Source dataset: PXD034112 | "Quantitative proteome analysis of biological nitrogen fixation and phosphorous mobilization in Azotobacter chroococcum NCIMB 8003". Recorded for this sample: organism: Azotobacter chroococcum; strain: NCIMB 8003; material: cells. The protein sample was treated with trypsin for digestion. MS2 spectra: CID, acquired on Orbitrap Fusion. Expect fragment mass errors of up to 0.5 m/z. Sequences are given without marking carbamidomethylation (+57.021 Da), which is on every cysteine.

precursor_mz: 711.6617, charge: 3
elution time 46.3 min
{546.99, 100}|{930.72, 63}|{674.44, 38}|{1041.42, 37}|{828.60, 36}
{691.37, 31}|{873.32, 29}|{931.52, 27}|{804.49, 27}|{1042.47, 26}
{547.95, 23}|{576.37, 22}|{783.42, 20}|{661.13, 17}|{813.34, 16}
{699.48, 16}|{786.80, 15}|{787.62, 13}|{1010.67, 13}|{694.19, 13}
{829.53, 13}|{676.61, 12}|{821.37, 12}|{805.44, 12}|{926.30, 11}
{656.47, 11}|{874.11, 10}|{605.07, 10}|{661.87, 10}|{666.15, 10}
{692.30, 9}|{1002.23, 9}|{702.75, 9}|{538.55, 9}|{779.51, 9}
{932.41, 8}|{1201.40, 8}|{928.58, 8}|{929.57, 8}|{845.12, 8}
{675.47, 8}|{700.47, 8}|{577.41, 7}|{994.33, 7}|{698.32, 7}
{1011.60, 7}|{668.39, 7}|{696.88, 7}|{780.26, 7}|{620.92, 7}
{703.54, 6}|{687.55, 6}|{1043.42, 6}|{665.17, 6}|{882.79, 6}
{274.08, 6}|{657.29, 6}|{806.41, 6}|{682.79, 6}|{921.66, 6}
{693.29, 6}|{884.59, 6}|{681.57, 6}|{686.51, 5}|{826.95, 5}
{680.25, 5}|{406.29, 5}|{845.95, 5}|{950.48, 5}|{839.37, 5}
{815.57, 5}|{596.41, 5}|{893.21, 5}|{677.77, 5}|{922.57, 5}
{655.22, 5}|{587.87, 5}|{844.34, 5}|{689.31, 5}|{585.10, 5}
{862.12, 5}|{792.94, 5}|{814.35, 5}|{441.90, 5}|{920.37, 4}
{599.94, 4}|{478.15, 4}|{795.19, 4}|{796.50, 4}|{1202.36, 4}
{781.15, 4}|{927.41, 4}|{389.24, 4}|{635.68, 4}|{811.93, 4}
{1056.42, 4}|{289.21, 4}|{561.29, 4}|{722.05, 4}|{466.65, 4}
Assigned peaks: 406.29 y4; 576.37 y6; 691.37 y7; 804.49 y8; 546.99 y10^2; 661.13 y12^2; 786.80 y14^2; 873.32 y16^2; 930.72 y17^2; 1010.67 y18^2; 274.08 b2; 561.29 b5; 698.32 b6; 813.34 b7; 926.30 b8; 1041.42 b9; 1201.40 b10; 779.51 b13^2; 928.58 b17^2; 680.25 b6-H2O; 656.47 b11-H2O^2; 674.44 y18^3 or y7-NH3; 577.41 y6 M+1; 692.30 y7 M+1; 805.44 y8 M+1; 814.35 b7 M+1; 927.41 b8 M+1; 1042.47 b9 M+1; 1202.36 b10 M+1
Peptide: LCDGDHDIDCKIDGIGAMK
ID confidence: very strong, 99%
Also possible: nothing close
Modified residues: only the fixed ones; Elemental formula: C86H141N25O32S3; Error: +13.9 ppm; Matched intensity: 50%; Measured neutral mass: 2131.963 Da